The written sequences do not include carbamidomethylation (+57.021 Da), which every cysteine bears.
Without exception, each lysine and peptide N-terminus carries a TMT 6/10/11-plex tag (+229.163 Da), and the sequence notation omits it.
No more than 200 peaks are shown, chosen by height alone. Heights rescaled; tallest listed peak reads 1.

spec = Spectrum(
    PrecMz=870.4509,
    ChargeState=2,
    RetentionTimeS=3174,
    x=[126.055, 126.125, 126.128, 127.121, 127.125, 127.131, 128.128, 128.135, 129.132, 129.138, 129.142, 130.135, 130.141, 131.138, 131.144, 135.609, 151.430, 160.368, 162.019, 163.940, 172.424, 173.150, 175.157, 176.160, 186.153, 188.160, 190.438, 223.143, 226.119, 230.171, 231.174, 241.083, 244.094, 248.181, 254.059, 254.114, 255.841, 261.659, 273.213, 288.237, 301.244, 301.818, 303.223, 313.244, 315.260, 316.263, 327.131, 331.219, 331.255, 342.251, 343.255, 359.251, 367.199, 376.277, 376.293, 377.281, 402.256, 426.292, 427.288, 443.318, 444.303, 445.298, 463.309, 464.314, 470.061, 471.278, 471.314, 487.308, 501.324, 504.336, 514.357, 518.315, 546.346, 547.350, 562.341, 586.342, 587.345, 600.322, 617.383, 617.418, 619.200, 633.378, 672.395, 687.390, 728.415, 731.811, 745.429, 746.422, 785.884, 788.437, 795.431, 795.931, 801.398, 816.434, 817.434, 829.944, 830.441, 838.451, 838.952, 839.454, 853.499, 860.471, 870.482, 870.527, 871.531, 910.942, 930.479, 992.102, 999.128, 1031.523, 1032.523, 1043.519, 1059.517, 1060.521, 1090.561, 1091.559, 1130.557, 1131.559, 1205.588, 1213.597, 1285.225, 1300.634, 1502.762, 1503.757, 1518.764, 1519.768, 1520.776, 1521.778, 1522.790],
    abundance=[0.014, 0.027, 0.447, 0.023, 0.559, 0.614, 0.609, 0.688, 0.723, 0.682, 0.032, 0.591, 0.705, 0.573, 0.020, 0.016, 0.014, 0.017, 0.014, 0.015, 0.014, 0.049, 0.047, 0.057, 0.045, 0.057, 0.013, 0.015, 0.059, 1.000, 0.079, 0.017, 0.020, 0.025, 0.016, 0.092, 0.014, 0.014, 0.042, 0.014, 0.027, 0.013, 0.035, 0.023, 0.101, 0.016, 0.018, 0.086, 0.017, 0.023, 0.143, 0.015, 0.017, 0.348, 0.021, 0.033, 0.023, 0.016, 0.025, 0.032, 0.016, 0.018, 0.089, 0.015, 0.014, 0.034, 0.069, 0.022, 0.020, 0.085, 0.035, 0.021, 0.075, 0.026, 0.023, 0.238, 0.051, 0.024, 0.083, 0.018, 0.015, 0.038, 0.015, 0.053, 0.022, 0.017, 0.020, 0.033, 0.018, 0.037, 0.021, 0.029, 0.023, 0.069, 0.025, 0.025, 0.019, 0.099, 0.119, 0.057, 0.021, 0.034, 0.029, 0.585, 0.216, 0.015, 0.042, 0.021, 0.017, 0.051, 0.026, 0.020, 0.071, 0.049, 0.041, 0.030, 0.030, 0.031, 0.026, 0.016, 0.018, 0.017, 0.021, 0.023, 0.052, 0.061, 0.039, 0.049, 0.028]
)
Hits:
  LQDTENEAM(+15.99)SK, confident, 99%
Cleavages seen: 10 of 10
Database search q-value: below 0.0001
From protein: Formin-like protein 2 (Fmnl2, A2APV2)
Location: 409-419
Precursor neutral mass: 1738.887 Da
Order not fixed by the main ion series: none
Matched peaks: 126.125 is reporter, 126.128 is reporter, 127.121 is reporter, 127.125 is reporter, 127.131 is reporter, 128.128 is reporter, 128.135 is reporter, 129.132 is reporter, 129.138 is reporter, 129.142 is reporter, 130.135 is reporter, 130.141 is reporter, 131.138 is reporter, 131.144 is reporter, 230.171 is whole tag, 231.174 is whole tag+i, 315.260 is a1, 316.263 is a1+i, 343.255 is b1, 359.251 is y1-NH3, 376.277 is y1, 377.281 is y1+i, 443.318 is a2, 445.298 is y2-H2O, 463.309 is y2, 464.314 is y2+i, 471.314 is b2, 546.346 is y3-CH4SO, 547.350 is y3-CH4SO+i, 586.342 is b3, 587.345 is b3+i, 617.383 is y4-CH4SO, 687.390 is b4, 746.422 is y5-CH4SO, 788.437 is a5, 816.434 is b5, 817.434 is b5+i, 838.451 is prec-CH4SO²⁺, 838.952 is prec-CH4SO²⁺+i, 839.454 is prec-CH4SO²⁺+2i, 860.471 is y6-CH4SO, 930.479 is b6, 1031.523 is a7, 1032.523 is a7+i, 1059.517 is b7, 1060.521 is b7+i, 1090.561 is y8-CH4SO, 1091.559 is y8-CH4SO+i, 1130.557 is b8, 1131.559 is b8+i, 1205.588 is y9-CH4SO, 1213.597 is b9-CH4SO, 1300.634 is b10-CH4SO

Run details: The material is from Mus musculus. Conditions of this sample: material: spinal cord, Triton X-100 insoluble fraction; extract: 0.5% Triton X-100 insoluble fraction. Digestion was done with trypsin. Instrument | Orbitrap Fusion Lumos.